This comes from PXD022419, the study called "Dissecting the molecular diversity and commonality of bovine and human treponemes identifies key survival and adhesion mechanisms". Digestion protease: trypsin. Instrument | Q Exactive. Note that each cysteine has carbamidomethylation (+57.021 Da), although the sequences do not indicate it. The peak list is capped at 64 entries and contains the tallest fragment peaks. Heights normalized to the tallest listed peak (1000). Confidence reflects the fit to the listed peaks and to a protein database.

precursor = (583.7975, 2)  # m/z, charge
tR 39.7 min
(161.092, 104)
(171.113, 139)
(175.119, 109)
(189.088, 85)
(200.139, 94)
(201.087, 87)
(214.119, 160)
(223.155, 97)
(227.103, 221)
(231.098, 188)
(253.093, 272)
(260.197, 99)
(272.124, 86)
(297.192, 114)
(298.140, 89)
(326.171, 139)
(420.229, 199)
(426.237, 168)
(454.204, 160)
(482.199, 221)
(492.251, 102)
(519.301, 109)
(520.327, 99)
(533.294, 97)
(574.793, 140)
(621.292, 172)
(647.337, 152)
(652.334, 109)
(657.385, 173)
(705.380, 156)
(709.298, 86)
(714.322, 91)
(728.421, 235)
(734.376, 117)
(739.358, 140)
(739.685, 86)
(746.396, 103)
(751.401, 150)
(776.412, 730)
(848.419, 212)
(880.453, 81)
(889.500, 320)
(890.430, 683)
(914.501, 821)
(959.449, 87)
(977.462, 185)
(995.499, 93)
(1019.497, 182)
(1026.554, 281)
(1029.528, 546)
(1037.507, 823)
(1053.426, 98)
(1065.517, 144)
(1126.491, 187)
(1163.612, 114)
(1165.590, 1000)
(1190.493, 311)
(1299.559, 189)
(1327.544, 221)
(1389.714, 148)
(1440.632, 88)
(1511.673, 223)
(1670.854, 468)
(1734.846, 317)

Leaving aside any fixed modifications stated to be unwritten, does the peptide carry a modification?
None.

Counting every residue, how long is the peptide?
9 residues long.

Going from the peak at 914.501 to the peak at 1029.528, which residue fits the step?
Observed difference: 115.027. Matching residue: aspartate (D). Residue mass: 115.027.

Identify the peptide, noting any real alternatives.
HDWAHVVFR - confident, 99%

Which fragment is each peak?
* 175.119 = y1
* 253.093 = b2
* 520.327 = y4
* 574.793 = p-H2O^2+
* 657.385 = y5
* 728.421 = y6
* 914.501 = y7
* 1029.528 = y8
Likely co-fragmented peptide: IGSAEHPM[Oxidation]TPEHHIAWVCLK (4+), giving b2 171.113, y2 260.197, y3 420.229, y4 519.301, y5 705.380, y6 776.412, y7 889.500, y8 1026.554, y9 1163.612, y11 1389.714, b13 1440.632, y14 1734.846